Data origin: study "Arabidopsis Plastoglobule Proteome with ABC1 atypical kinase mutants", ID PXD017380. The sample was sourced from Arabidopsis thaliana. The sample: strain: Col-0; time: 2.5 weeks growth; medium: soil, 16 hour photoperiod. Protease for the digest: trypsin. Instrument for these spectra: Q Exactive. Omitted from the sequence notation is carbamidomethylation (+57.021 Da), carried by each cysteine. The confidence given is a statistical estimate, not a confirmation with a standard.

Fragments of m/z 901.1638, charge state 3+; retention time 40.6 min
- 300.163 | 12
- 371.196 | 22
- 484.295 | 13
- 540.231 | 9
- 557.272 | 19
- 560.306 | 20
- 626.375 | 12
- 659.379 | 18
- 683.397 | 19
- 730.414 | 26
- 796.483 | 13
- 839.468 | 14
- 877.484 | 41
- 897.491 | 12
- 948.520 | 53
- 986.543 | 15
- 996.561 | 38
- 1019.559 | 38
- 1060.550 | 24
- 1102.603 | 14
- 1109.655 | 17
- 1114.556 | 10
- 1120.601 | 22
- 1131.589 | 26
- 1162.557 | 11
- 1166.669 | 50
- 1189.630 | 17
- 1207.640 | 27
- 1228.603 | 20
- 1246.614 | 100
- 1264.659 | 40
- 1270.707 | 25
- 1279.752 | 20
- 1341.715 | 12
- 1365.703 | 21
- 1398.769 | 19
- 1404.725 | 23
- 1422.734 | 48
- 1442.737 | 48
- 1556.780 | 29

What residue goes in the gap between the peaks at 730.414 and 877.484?
Difference 147.070, in line with phenylalanine (F) (residue mass 147.068).

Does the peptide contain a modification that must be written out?
The answer is no.

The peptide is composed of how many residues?
Peptide length = 28 residues.

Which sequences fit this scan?
AVEAIKPGMVLGLGTGSTAAFAVDQIGK (prob. 0.99)

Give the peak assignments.
560.306 → y5
659.379 → y6
730.414 → y7
877.484 → y8
948.520 → y9
1019.559 → y10
1120.601 → y11
1207.640 → y12
1264.659 → y13
1365.703 → y14
1422.734 → y15
371.196 → b4
897.491 → b9
996.561 → b10
1109.655 → b11
1166.669 → b12
1279.752 → b13
986.543 → b21++
1102.603 → y11-H2O
1189.630 → y12-H2O
1404.725 → y15-H2O